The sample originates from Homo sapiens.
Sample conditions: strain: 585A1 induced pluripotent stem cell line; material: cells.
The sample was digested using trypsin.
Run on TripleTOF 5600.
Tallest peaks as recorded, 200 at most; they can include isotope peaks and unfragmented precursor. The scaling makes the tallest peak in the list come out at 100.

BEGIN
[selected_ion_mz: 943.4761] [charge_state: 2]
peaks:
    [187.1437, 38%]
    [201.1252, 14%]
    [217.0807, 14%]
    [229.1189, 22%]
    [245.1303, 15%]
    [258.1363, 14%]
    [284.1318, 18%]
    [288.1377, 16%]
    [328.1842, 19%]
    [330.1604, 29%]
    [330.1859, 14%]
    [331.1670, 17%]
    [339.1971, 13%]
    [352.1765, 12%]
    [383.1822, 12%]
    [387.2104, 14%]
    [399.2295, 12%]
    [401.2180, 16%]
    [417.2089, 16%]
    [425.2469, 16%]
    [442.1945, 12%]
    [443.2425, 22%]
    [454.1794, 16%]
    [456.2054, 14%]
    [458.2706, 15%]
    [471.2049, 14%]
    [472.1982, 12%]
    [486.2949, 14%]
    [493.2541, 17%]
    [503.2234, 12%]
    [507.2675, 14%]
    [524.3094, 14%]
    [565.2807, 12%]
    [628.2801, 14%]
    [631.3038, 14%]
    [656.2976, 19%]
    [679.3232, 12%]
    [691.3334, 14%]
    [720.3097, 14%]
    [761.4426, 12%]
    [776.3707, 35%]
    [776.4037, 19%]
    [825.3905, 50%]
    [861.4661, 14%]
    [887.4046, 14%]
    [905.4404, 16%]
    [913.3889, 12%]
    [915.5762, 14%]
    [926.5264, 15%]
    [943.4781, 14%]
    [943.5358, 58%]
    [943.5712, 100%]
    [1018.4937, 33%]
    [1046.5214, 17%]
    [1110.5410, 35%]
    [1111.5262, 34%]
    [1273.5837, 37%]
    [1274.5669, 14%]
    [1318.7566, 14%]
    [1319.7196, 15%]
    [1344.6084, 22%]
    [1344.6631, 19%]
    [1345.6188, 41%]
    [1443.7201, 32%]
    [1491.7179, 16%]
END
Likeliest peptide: TIDLVAYGDINGFSAMAK, 90%
Modifications: none
Share of listed intensity explained: 28%
Backbone bonds with an ion: 7 of 17
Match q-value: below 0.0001
Taxon: Homo sapiens
Labelled peaks:
825.3905  y8
187.1437  a2
1273.5837  y12
1110.5410  y11
1443.7201  y14
330.1604  b3
443.2425  b4
1344.6084  y13
776.4037  b7
328.1842  internal DLV
425.2469  b4-H2O
507.2675  y5
201.1252  y2-NH3
524.3094  b5-H2O
628.2801  y12-H2O++